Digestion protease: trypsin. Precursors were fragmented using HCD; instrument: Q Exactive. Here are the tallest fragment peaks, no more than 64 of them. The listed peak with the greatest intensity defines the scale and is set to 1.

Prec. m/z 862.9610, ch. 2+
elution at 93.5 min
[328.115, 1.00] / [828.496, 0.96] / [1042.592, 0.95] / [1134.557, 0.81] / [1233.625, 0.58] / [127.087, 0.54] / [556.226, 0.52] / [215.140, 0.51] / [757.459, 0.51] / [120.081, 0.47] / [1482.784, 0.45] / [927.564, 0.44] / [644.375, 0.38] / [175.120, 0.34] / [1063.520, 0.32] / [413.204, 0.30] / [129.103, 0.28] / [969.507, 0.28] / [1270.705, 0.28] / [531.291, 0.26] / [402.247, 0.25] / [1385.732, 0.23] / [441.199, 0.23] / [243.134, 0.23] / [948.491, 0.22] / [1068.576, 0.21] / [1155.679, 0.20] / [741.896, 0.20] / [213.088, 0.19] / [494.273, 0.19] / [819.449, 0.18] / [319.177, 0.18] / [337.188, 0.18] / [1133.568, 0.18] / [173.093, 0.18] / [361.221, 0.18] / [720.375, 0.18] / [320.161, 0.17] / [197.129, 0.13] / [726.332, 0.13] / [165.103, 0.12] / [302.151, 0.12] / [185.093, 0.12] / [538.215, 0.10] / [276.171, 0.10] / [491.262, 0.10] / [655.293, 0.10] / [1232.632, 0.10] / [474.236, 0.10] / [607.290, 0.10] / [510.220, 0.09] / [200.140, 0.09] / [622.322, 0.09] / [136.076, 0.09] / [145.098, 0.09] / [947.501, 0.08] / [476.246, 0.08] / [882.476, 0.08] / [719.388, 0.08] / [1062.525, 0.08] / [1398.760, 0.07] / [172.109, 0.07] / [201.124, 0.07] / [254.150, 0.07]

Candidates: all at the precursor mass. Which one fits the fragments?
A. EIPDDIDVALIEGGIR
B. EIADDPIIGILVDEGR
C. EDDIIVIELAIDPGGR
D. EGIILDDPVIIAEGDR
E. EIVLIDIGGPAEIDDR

EIPDDIDVALIEGGIR, listed as A.

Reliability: very high
Annotation:
- 175.120: y_1+
- 185.093: int. PD-CO
- 213.088: int. PD
- 215.140: a_2+
- 243.134: b_2+
- 328.115: int. PDD
- 402.247: y_4+
- 441.199: int. IPDD
- 531.291: y_5+
- 556.226: int. PDDID
- 644.375: y_6+
- 655.293: int. PDDIDV
- 741.896: y_14++
- 757.459: y_7+
- 828.496: y_8+
- 927.564: y_9+
- 1042.592: y_10+
- 1155.679: y_11+
- 1270.705: y_12+
- 1385.732: y_13+
- 1482.784: y_14+